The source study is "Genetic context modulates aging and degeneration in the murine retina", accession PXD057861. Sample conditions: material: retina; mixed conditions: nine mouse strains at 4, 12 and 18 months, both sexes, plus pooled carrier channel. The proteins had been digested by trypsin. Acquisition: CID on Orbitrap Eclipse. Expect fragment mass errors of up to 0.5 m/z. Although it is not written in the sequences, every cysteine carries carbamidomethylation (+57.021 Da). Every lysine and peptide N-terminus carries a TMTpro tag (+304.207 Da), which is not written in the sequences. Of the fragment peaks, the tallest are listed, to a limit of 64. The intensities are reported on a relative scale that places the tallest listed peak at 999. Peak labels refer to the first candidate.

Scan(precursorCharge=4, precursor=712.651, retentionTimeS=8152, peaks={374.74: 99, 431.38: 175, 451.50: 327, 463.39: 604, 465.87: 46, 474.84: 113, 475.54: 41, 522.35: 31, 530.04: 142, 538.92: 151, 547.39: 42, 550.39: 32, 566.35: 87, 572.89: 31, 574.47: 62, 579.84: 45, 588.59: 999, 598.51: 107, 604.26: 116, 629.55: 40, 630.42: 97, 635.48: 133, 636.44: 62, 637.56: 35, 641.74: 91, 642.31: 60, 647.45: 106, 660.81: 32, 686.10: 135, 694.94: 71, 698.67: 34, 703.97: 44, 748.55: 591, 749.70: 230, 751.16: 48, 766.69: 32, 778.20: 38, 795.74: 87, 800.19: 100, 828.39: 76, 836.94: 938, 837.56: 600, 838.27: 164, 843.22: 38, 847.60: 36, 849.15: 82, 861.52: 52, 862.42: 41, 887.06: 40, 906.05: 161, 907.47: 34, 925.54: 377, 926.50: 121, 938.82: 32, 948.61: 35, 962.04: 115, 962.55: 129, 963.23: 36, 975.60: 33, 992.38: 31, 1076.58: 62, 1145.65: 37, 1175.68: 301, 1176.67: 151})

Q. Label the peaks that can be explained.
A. 451.50 y1+, 598.51 y2+, 925.54 y5+, 463.39 y5++, 836.94 y12++, 748.55 b4+, 861.52 b5+, 431.38 b5++, 948.61 b6+, 1076.58 b7+, 538.92 b7++, 1175.68 b8+, 588.59 b8++, 849.15 b13++, 962.04 b15++, 749.70 b4+ isotope, 926.50 y5+ isotope, 1176.67 b8+ isotope

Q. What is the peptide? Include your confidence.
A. SINELSQVPPPVMLLPDDFK
Probability correct: 99%

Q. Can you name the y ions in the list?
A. y1, y2, y5 and y12.

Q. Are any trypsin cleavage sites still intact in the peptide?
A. None.

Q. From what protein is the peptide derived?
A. Phosphatidylinositol 5-phosphate 4-kinase type-2 gamma (Pip4k2c, Q91XU3), residues 58 to 77.

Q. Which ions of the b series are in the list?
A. b4, b5, b6, b7, b8, b13 and b15.